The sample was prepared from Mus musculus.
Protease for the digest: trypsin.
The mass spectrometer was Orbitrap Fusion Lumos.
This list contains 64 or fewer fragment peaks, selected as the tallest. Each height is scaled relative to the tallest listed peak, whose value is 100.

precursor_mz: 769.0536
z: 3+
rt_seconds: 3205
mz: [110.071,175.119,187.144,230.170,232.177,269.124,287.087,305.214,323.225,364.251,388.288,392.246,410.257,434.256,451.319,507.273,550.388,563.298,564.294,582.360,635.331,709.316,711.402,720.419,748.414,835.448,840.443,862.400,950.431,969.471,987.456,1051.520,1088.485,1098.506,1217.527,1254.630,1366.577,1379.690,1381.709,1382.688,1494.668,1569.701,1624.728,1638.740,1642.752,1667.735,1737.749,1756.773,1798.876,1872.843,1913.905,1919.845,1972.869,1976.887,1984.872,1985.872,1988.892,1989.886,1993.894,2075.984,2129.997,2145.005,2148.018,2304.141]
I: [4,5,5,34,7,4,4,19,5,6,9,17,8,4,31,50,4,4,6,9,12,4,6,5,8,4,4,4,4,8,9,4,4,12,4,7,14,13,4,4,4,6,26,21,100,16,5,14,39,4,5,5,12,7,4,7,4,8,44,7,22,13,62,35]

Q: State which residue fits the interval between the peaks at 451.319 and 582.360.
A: The residue mass of methionine (M) is 131.040, which matches the gap of 131.041.

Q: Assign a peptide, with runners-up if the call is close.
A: {"[TMTpro]-SN[Deamidated]GALSSEEREEEMK[TMTpro]": "99%"}

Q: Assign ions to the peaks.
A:
305.214,whole tag
364.251,a1
392.246,b1
451.319,y1
507.273,b2
563.298,y6++
564.294,b3
582.360,y2
635.331,b4
711.402,y3
720.419,a5
748.414,b5
835.448,b6
840.443,y4
862.400,b13++
1051.520,b8
1254.630,y7
1798.876,y13
1913.905,y14

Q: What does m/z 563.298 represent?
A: That's y6++ at m/z 563.298, in other words the last 6 residues (REEEMK), charge 2+.

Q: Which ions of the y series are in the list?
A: y1, y2, y3, y4, y6, y7, y13 and y14.